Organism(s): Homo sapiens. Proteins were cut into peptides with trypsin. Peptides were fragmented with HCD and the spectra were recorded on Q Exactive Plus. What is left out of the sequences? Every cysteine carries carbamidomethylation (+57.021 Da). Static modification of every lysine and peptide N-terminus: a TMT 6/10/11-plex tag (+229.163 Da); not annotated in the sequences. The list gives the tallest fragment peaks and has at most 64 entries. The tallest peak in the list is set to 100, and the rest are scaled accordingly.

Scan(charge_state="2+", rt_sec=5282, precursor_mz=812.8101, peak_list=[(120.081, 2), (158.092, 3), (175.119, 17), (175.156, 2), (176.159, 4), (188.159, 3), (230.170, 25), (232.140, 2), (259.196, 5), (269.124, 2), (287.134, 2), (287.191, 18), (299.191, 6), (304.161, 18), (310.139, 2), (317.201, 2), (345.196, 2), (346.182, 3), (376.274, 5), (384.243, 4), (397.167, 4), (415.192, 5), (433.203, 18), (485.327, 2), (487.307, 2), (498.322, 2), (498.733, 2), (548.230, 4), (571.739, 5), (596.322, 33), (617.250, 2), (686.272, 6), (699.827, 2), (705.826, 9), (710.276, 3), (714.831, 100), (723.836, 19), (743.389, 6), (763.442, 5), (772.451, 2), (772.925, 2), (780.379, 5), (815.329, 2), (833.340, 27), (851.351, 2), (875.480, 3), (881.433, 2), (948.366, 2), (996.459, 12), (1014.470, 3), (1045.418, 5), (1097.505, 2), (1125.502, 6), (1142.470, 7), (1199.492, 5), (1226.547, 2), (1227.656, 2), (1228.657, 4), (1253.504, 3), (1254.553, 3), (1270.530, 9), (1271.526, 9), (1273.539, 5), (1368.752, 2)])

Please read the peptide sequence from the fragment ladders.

Precursor m/z = 812.8101, charge = 2+, neutral mass = 1623.606 Da.

We read the y series from the C-terminus, starting from water plus a proton (19.018):
y1 175.119: +156.101 = R
y2 304.161: +129.042 = E
y3 433.203: +129.042 = E
y4 548.230: +115.027 = D
Remainder from the last y ion to MH+: 1076.38 = a gap (residues unknown)

b series from the N-terminal end, starting value H+ (1.007):
b1 287.191: +286.184 = G with the terminal +229.16
b2 384.243: +97.052 = P
b4 596.322: +212.079 = perhaps D + P (order unknown)
b5 743.389: +147.067 = F

The complement of y 548.230 lies 334.00 from b 743.389: a gap (residues unknown)

Partial sequence: GP<212.079>F<334.00>DEER.

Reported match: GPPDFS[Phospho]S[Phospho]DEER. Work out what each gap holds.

The gap of 212.079 is PD, calculated 212.080.
The gap of 334.00 is S[Phospho]S[Phospho], calculated 333.997.
Peptide mass: 1623.606 Da (calculated).

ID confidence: near certain
Fragment matches: imm(F) 120.081; y1-NH3 158.092; y1 175.119; intact tag 230.170; a1 259.196; y2-NH3 287.134; b1 287.191; y2 304.161; int. PPD 310.139; b2 384.243; y3-H2O 415.192; y3 433.203; y4 548.230; b4 596.322; y5-H3PO4 617.250; b5 743.389